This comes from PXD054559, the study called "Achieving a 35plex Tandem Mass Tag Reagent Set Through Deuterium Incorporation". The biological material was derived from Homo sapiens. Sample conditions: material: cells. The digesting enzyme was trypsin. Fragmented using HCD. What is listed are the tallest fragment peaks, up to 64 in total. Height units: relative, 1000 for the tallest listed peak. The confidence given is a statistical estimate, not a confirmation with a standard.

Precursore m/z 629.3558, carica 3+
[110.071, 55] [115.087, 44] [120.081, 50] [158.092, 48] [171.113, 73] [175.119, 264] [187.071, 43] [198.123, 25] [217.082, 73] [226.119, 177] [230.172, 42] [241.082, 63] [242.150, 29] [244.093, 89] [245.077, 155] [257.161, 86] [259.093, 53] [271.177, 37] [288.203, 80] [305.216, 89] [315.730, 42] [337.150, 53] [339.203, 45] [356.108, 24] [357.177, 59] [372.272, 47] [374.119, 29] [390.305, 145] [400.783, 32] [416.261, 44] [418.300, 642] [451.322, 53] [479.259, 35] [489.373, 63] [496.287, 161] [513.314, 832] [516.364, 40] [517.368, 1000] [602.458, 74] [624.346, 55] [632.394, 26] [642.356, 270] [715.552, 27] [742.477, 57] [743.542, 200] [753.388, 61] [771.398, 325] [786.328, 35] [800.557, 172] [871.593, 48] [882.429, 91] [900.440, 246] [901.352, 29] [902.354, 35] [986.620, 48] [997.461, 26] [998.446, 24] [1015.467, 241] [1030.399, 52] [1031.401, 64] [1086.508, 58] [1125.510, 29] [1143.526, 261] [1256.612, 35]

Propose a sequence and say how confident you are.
{"(tmtpro)-LVLLGADEEEPQLR": "99%"}

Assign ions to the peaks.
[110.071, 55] [n/a] [115.087, 44] [n/a] [120.081, 50] [n/a] [158.092, 48] [y1-NH3] [171.113, 73] [internal-LG] [175.119, 264] [y1] [187.071, 43] [internal-AD] [198.123, 25] [internal-PQ-CO] [217.082, 73] [internal-DE-CO] [226.119, 177] [internal-PQ] [230.172, 42] [n/a] [241.082, 63] [internal-EE-H2O] [242.150, 29] [internal-QL] [244.093, 89] [internal-GAD] [245.077, 155] [internal-DE] [257.161, 86] [y4++] [259.093, 53] [internal-EE] [271.177, 37] [y2-NH3] [288.203, 80] [y2] [305.216, 89] [cleaved tag] [315.730, 42] [n/a] [337.150, 53] [n/a] [339.203, 45] [internal-PQL] [356.108, 24] [internal-DEE-H2O] [357.177, 59] [internal-LGAD] [372.272, 47] [n/a] [374.119, 29] [internal-DEE] [390.305, 145] [a1] [400.783, 32] [n/a] [416.261, 44] [y3] [418.300, 642] [b1] [451.322, 53] [n/a] [479.259, 35] [n/a] [489.373, 63] [a2] [496.287, 161] [y4-NH3] [513.314, 832] [y4] [516.364, 40] [n/a] [517.368, 1000] [b2] [602.458, 74] [a3] [624.346, 55] [y5-H2O] [632.394, 26] [n/a] [642.356, 270] [y5] [715.552, 27] [n/a] [742.477, 57] [n/a] [743.542, 200] [b4] [753.388, 61] [y6-H2O] [771.398, 325] [y6] [786.328, 35] [n/a] [800.557, 172] [b5] [871.593, 48] [b6] [882.429, 91] [y7-H2O] [900.440, 246] [y7] [901.352, 29] [n/a] [902.354, 35] [n/a] [986.620, 48] [b7] [997.461, 26] [y8-H2O] [998.446, 24] [y8-NH3] [1015.467, 241] [y8] [1030.399, 52] [n/a] [1031.401, 64] [n/a] [1086.508, 58] [y9] [1125.510, 29] [y10-H2O] [1143.526, 261] [y10] [1256.612, 35] [y11]

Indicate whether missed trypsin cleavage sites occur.
Missed sites: 0.

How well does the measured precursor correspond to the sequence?
From the calculated m/z, 629.3567, an error of -1.4 ppm follows.